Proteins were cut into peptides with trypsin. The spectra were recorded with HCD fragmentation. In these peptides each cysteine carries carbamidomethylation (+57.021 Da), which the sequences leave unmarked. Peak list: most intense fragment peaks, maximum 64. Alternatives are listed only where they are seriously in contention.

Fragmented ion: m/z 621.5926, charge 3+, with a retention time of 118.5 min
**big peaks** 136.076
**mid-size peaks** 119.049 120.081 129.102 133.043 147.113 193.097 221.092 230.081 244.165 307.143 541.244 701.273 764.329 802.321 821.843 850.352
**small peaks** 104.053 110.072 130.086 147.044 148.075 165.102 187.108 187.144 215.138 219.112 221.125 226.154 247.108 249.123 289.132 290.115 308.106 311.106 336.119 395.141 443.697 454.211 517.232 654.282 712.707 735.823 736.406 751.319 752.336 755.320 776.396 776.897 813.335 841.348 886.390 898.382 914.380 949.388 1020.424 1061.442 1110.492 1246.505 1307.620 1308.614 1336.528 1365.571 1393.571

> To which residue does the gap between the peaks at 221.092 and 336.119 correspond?
Here the gap is 115.027, a match for aspartate (D) with its residue mass of 115.027.

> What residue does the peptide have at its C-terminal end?
K (lysine).

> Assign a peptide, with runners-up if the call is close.
YGDGYRMAFTCSFCK
Match confidence: 0.99

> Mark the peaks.
104.053	Imm-M
120.081	Imm-F
129.102	y1-H2O
130.086	y1-NH3
133.043	Imm-C(cam)
136.076	Imm-Y
147.113	y1
193.097	a2
219.112	AF internal
221.092	b2
249.123	FT internal
289.132	y2-H2O
290.115	y2-NH3
307.143	y2
308.106	FC internal
336.119	b3
395.141	CSF internal
454.211	y3
541.244	y4
654.282	y10²⁺
701.273	y5
735.823	y11²⁺
755.320	y12-H2O²⁺
764.329	y12²⁺
802.321	y6
813.335	y13-NH3²⁺
821.843	y13²⁺
841.348	y14-H2O²⁺
850.352	y14²⁺
886.390	a8
914.380	b8
949.388	y7
1020.424	y8
1061.442	b9

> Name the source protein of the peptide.
DBIRD complex subunit ZNF326 (ZNF326, Q5BKZ1), residues 304 to 318.

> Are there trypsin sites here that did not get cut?
1 found, after R6.